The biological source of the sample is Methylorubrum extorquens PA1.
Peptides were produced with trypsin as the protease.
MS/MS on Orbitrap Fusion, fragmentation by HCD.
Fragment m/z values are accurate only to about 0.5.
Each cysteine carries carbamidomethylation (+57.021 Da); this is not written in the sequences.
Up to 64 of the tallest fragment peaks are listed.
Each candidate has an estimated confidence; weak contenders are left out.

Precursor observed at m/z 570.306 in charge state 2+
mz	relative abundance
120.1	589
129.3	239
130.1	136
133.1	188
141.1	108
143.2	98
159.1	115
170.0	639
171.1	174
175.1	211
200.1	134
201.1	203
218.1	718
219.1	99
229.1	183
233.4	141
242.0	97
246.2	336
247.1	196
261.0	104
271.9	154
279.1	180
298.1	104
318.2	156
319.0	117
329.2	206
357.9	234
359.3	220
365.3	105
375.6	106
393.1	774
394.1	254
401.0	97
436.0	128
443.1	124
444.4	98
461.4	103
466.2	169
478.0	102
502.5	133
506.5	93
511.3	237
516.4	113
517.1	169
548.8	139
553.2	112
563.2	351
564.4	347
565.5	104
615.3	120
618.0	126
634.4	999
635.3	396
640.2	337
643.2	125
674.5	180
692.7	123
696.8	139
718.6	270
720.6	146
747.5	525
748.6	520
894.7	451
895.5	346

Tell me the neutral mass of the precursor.
(m/z − 1.00728) × 2 = 1138.597 Da.

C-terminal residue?
Arginine, i.e. R.

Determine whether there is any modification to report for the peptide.
None.

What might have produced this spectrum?
NMFIAGLFAR
Confidence: 99%

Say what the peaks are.
120.1 [immonium F], 175.1 [y1], 218.1 [a2], 229.1 [b2-NH3], 246.2 [y2 or b2], 365.3 [a3], 393.1 [b3 or y3], 506.5 [y4], 563.2 [y5], 634.4 [y6], 635.3 [y6 13C], 747.5 [y7], 894.7 [y8]

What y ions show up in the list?
y1, y4, y5, y6, y7 and y8.